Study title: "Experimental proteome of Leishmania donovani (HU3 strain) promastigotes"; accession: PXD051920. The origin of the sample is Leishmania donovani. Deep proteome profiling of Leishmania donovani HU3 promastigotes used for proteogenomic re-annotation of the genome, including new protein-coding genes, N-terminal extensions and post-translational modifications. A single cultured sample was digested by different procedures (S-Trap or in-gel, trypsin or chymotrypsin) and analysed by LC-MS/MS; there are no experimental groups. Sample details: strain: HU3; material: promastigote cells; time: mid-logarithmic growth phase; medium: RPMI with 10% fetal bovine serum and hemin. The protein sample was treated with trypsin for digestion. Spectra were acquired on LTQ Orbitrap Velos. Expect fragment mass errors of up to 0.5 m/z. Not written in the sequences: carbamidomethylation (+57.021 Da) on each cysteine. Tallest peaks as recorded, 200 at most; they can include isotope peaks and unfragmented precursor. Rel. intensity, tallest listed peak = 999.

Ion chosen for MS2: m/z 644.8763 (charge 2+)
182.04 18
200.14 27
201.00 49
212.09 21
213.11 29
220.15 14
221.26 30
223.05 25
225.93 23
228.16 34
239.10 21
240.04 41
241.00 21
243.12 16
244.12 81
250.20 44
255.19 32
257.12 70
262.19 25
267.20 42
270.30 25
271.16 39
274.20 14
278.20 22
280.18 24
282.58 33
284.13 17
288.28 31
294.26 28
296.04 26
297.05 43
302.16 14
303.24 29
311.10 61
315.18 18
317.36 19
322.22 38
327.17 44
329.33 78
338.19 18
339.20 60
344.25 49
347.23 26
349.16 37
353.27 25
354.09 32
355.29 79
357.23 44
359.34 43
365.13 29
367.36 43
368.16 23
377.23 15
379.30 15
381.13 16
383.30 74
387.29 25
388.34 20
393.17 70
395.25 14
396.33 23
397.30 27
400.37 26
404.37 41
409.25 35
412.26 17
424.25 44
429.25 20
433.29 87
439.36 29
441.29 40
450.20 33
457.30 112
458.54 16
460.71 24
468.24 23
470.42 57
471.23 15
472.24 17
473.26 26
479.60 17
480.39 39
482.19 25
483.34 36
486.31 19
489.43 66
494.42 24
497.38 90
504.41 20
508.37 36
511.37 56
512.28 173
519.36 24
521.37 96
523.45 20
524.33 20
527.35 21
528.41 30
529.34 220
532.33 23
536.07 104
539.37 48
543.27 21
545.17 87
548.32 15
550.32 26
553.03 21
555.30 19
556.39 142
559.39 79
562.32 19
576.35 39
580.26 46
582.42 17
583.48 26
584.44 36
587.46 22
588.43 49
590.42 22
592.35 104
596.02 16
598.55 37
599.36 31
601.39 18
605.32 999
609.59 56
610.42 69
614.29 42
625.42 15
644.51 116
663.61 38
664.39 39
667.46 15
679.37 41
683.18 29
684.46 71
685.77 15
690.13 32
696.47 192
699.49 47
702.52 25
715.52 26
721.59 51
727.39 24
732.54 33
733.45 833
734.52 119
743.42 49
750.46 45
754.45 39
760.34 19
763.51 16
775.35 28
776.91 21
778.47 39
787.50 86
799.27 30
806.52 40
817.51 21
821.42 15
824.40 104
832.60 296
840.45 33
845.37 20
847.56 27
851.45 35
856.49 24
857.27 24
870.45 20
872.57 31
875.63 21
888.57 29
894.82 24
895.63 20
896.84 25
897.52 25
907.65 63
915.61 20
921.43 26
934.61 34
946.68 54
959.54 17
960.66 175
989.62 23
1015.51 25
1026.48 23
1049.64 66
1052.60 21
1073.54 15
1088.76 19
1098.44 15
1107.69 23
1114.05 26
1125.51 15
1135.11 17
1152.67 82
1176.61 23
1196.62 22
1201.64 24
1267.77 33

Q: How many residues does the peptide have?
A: A total of 11 residues.

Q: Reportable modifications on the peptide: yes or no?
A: No, there is none to report.

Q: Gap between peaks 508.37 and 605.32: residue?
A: Measured gap 96.95 versus residue mass 97.05: a match to proline (P).

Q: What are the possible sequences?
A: SLQQVKPGYIR
Confidence: 99%
Alternative assignments: n/a

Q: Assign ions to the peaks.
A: 605.32 = y5 | 733.45 = y6 | 832.60 = y7 | 960.66 = y8 | 556.39 = b5 | 734.52 = y6 isotope | 457.30 = b4 | 433.29 = y3-H2O | 545.17 = y9^2 | 329.33 = b3 | 684.46 = b6 | 588.43 = y5-NH3 | 539.37 = b5-NH3 | 508.37 = y4 | 288.28 = y2 | 439.36 = b4-H2O | 270.30 = y2-H2O

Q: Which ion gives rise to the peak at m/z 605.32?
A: The peak at m/z 605.32 belongs to y5, i.e. the last 5 residues (PGYIR), charge 1+.

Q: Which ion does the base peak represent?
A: The peak at m/z 605.32 is the ion y5, which here means the last 5 residues (PGYIR), charge 1+.

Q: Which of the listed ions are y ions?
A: y2, y4, y5, y6, y7, y8 and y9.

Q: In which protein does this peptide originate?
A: carboxypeptidase Taq (CGC21_37320, A0A3Q8IU74), residues 336 to 346 (other genes whose proteins hold it: 1).